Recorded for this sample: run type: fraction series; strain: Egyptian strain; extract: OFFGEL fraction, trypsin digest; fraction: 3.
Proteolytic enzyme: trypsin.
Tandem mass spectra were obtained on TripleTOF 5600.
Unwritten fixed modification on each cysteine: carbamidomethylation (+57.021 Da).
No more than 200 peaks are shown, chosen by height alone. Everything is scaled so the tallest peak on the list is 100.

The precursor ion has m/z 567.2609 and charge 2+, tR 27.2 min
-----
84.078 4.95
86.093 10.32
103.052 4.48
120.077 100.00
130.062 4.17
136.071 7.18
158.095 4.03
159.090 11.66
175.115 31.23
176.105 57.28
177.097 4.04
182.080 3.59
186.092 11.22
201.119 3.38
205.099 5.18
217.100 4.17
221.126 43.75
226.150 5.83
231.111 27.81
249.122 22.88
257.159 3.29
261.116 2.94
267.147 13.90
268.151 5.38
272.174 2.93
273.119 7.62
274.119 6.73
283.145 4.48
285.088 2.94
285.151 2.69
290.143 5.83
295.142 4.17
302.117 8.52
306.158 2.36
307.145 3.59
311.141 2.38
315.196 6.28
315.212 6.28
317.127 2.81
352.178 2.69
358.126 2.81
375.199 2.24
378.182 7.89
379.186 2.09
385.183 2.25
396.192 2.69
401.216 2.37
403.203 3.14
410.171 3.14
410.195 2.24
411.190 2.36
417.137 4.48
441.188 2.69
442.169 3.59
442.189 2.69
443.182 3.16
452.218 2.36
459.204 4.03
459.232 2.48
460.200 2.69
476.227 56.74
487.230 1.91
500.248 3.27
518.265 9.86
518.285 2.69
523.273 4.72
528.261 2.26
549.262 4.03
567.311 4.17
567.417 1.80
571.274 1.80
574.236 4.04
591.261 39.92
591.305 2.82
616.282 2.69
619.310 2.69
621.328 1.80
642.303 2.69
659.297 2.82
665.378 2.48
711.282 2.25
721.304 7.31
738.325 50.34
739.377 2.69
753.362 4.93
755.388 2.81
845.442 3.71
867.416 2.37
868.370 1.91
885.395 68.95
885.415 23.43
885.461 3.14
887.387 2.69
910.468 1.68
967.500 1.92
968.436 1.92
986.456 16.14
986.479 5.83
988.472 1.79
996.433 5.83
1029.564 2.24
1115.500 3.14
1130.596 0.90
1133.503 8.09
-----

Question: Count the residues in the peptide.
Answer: Residues: 8.

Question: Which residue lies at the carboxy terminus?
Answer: Residue: arginine (R).

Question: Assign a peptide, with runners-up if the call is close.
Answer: FTFFDWDR
ID confidence: 99%

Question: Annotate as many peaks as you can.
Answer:
y6: 885.395
y3: 476.227
y5: 738.325
a2: 221.126
y4: 591.261
b2-H2O: 231.111
b2: 249.122
y7: 986.456
Imm-W: 159.090
internal DW: 302.117
b3-H2O: 378.182
y2-NH3: 273.119
y5-NH3: 721.304
internal DW-CO: 274.119
y2: 290.143
y4-NH3: 574.236
y1-NH3: 158.095
y3-NH3: 459.204
internal FFD: 410.171
b3: 396.192
b3-H2O 13C: 379.186
y7-H2O: 968.436
y6-NH3: 868.370